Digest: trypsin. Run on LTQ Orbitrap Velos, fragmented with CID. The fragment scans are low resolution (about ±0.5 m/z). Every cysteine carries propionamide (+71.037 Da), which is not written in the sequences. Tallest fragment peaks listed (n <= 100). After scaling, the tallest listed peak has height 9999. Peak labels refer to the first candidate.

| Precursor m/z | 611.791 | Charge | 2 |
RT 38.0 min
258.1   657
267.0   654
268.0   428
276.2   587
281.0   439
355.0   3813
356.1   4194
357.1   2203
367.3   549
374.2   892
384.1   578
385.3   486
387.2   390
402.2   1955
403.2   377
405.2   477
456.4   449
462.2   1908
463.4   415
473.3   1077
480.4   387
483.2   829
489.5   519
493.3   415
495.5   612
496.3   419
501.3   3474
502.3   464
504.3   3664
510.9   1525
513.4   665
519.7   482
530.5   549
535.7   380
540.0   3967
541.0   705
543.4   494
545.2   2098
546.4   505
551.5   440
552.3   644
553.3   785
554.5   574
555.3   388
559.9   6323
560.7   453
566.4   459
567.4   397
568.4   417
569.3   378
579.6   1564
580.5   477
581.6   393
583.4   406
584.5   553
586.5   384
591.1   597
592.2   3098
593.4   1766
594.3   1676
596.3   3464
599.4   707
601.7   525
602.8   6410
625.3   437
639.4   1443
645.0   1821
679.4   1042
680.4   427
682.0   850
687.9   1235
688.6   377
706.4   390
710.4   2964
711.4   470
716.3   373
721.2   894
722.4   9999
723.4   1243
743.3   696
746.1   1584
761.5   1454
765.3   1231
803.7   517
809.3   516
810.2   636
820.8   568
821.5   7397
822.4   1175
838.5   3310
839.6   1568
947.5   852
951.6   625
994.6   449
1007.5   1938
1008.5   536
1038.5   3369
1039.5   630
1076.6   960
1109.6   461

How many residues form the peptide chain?
Length: 11 residues.

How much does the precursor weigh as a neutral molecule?
1221.567 Da, which is the difference m/z − 1.00728 multiplied by 2.

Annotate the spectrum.
* 276.2 = y2
* 374.2 = a4
* 384.1 = b4-H2O
* 387.2 = y3-H2O
* 402.2 = b4
* 403.2 = b4 iso1
* 405.2 = y3
* 462.2 = y4
* 463.4 = y4 iso1
* 473.3 = a5
* 483.2 = b5-H2O
* 501.3 = b5
* 502.3 = b5 iso1
* 504.3 = y8^2
* 540.0 = y9^2
* 596.3 = b6-H2O
* 602.8 = prec-H2O^2
* 722.4 = y6
* 723.4 = y6 iso1
* 743.3 = b7-H2O
* 761.5 = b7
* 821.5 = y7
* 822.4 = y7 iso1
* 947.5 = b9
* 1007.5 = y8
* 1008.5 = y8 iso1
* 1076.6 = b10

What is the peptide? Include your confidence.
{"SGAWVLM(+15.99)GEEK": "99%"}

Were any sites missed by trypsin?
Count: 0.

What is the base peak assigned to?
m/z 722.4 is assigned as y6, that is, the last 6 residues (LMGEEK), charge 1+.